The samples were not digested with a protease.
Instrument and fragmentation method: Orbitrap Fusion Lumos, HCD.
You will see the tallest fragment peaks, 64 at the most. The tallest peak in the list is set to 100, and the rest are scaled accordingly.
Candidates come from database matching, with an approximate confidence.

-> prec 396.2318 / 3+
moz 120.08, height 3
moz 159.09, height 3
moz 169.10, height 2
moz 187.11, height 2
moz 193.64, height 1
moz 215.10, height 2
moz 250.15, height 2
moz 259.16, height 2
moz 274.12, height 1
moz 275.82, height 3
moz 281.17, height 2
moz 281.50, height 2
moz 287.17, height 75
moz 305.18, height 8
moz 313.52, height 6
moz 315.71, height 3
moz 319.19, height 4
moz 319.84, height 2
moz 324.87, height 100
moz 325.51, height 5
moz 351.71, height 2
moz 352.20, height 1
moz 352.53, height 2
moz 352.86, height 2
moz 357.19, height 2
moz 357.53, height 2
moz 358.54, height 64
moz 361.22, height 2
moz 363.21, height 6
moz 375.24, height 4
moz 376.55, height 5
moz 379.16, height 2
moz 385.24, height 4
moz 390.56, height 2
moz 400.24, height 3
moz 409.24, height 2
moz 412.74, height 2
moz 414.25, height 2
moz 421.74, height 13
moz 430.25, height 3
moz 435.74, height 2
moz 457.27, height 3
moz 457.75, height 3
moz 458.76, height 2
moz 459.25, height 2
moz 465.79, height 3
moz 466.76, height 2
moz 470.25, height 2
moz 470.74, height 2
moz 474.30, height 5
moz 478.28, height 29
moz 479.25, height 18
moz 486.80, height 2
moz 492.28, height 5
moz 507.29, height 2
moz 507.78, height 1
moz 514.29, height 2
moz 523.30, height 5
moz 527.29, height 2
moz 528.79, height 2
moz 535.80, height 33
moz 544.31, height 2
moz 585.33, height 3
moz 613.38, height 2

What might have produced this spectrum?
1. VDWRRVSRL	98%

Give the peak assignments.
- y7+++, 324.87
- y8-NH3++, 535.80
- y7-NH3++, 478.28
- y8+++, 363.21
- y4, 474.30
- y6-NH3++, 385.24
- y3, 375.24
- immonium W, 159.09
- y5++, 315.71
- precursor-NH3+++, 390.56
- a2, 187.11
- y8++, 544.31
- y7++, 486.80
- b5++, 357.19
- y5-NH3, 613.38
- b2, 215.10